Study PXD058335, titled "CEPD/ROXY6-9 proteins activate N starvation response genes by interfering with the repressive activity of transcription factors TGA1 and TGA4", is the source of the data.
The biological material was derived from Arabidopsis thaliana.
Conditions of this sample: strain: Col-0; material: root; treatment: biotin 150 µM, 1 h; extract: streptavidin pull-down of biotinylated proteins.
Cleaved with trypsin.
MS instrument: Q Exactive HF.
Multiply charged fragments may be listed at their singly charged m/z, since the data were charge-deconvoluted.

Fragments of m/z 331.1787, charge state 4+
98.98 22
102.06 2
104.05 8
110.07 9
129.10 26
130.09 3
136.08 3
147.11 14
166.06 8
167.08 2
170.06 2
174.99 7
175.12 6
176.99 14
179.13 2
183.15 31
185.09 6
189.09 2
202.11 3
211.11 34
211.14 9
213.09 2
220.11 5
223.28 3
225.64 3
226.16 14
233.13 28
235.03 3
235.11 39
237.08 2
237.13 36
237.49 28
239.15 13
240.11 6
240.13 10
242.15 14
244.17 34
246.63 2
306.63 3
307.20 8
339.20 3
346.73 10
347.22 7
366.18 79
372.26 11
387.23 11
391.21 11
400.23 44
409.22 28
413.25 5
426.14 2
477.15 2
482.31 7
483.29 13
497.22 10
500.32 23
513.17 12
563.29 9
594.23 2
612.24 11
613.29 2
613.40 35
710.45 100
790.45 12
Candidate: VHEMDPLQKPK (99%)
Modifications: none | Molecular formula: C58H96N16O17S | Calculated monoisotopic mass: 1320.6860 Da | Explained intensity: 62%
Ion assignments: 710.45 y6; 366.18 b3; 237.13 b2; 613.40 y5; 244.17 y2; 183.15 PL-CO internal; 237.49 y6+++; 129.10 y1-H2O; 500.32 y4; 226.16 y2-H2O; 242.15 y4-NH3++; 147.11 y1; 483.29 y4-NH3; 513.17 HEMD internal; 372.26 y3; 612.24 b5; 497.22 b4; 110.07 imm H; 211.14 PL internal; 307.20 y5++; 104.05 imm M; 482.31 y4-H2O; 347.22 y6-NH3++; 240.11 b4-H2O++; 185.09 DP-CO internal; 413.25 y7++; 339.20 PLQ internal; 306.63 b5++; 130.09 y1-NH3; 102.06 imm E; 594.23 b5-H2O; 213.09 DP internal